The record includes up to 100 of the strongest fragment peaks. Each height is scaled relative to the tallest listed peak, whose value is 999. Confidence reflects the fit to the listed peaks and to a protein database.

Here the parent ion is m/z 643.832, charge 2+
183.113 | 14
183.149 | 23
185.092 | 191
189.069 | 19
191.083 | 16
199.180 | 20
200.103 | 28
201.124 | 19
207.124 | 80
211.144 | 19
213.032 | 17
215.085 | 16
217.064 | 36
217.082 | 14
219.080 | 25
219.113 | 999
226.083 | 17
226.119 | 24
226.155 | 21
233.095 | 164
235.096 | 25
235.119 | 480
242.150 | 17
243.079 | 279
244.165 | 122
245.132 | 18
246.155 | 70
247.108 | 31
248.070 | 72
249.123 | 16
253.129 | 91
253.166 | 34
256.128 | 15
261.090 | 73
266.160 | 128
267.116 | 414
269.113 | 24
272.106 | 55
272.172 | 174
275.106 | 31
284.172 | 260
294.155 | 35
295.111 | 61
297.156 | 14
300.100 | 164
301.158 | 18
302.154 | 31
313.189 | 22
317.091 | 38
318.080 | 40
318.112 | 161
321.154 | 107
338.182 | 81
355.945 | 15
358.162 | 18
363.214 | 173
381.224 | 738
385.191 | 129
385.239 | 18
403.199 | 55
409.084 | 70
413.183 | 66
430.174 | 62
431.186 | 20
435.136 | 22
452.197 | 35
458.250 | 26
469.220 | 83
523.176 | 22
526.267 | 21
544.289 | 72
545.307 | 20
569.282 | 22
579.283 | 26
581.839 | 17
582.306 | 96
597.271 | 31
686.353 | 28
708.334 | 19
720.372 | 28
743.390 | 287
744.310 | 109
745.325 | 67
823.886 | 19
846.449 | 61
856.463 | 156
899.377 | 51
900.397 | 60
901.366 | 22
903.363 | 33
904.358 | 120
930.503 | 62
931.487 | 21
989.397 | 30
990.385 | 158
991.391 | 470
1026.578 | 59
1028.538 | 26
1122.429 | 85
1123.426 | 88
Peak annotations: internal-GAA = 200.103; a2 = 233.095; internal-LGA = 242.150; b2-H2O = 243.079; b2 = 261.090; y2-H2O = 266.160; y2 = 284.172; b3-H2O = 300.100; internal-MGL = 302.154; internal-LGAA = 313.189; b3 = 318.112; y3-H2O = 363.214; y3 = 381.224; internal-AAYP = 403.199; b4-H2O = 413.183; internal-AYPH = 469.220; b5-H2O = 526.267; b5 = 544.289; y6 = 686.353; b8 = 743.390; y8 = 856.463; y10 = 1026.578
Proposed peptides:
1) EMGLLGAAYPHK, probability 0.99
Modified residues: none
Molecular formula: C58H91N15O16S
Calculated mass: 1285.6489 Da
Share of listed intensity explained: 35%
Bond coverage: 8 of 11
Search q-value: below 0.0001
Taxon: Leishmania mexicana
Observed mass: 1285.649 Da
Residues the ladder does not order: E1-M2, H11-K12

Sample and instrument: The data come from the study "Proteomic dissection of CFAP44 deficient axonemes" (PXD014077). The material is from Leishmania mexicana MHOM/GT/2001/U1103. Enzyme used for proteolysis: trypsin. Data were collected with HCD fragmentation on Q Exactive.